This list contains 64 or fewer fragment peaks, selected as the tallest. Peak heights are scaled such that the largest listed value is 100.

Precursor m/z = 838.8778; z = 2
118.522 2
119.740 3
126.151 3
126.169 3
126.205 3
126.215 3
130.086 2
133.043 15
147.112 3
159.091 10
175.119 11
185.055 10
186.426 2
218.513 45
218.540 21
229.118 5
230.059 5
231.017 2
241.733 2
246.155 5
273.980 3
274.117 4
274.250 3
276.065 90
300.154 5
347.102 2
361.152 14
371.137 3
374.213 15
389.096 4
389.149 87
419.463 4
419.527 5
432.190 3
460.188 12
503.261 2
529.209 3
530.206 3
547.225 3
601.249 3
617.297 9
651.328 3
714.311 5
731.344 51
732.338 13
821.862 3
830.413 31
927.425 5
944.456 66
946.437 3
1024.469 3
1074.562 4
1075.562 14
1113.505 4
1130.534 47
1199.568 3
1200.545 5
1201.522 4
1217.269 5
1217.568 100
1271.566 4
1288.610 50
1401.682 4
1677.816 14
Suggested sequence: C(+57.02)DLASWNVNNEQAR
Posterior probability: 99%
PTMs: carbamidomethylation on C1; Calculated monoisotopic mass: 1675.7373 Da; Share of listed intensity explained: 77%; Bond coverage: 12 of 13; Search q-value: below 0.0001; Protein match: Ras-like protein 1 (Ras85D, P08646); Position in protein: 118-131; Organism: Drosophila melanogaster; Observed mass: 1675.741 Da; Stretches of unproven order: C1-D2
Fragment annotation: {"a1": 133.043, "imm. W": 159.091, "y1": 175.119, "internal DL": 229.118, "y2": 246.155, "internal SW": 274.117, "b2": 276.065, "internal DLA": 300.154, "a3": 361.152, "b3-H2O": 371.137, "y3": 374.213, "b3": 389.149, "a4": 432.190, "b4": 460.188, "y4": 503.261, "b5-H2O": 529.209, "b5": 547.225, "y5": 617.297, "y6-NH3": 714.311, "y6": 731.344, "y7": 830.413, "y8-NH3": 927.425, "y8": 944.456, "y9-NH3": 1113.505, "y9": 1130.534, "y10-H2O": 1199.568, "y10-NH3": 1200.545, "y10": 1217.568, "y11-NH3": 1271.566, "y11": 1288.610, "y12": 1401.682}

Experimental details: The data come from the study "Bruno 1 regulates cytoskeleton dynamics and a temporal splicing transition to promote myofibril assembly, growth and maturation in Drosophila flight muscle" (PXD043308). Source species: Drosophila melanogaster. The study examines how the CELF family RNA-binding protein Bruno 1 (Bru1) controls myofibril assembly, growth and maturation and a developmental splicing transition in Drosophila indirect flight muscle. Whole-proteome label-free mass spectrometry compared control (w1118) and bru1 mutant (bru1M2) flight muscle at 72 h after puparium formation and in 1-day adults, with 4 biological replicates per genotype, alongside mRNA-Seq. Experimental condition: material: flight muscle. Enzyme: trypsin. For these measurements the instrument was Q Exactive HF and fragmentation was done by HCD.